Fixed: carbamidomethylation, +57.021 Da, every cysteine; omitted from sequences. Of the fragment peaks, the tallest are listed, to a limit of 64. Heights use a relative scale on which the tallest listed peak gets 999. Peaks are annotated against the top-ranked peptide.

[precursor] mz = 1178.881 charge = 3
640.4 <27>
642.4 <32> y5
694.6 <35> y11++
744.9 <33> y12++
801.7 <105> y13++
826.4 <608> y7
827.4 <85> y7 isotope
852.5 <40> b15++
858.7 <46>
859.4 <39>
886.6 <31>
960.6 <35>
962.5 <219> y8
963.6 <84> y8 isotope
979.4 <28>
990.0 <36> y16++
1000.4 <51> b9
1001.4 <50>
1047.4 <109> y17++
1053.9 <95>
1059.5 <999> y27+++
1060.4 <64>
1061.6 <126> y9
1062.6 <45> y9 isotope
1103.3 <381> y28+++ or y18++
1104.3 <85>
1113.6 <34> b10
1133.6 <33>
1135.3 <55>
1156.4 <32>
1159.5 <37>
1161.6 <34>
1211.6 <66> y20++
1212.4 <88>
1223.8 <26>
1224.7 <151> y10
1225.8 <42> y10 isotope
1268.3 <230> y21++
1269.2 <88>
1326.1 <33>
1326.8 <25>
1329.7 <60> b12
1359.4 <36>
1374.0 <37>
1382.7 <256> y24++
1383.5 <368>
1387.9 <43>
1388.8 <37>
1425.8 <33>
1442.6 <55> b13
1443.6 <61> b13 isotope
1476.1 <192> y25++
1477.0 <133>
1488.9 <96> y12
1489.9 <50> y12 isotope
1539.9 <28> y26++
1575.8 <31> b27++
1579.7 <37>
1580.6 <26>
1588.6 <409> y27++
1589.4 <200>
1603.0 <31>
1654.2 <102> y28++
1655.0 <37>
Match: MPMPQWGGDLSELNFDDITYYVK(+8)PSEQAER(+10), 99%
Mods: a heavy SILAC label on K23 and a heavy SILAC label on R30; Explained intensity: 71%; Bond coverage: 20 of 29; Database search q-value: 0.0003; Protein match: Iron-sulfur cluster assembly SufBD family protein SAV0846 (SAV0846, Q99VF9); Organism: Staphylococcus aureus; Order taken from the database: M1-P2, G7-D9, S11-E12, P24-S25, E26-Q27, A28-R30

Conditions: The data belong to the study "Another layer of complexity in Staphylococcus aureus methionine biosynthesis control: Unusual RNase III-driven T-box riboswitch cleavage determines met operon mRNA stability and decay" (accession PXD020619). Sample: Staphylococcus aureus subsp. aureus str. Newman. Sample details: strain: Newman; material: cells; medium: chemically defined medium without methionine; treatment: methionine addition after methionine deprivation; dose: 10 mM methionine. The proteins underwent trypsin digestion. Fragment masses are of low resolution, good to about 0.5 m/z.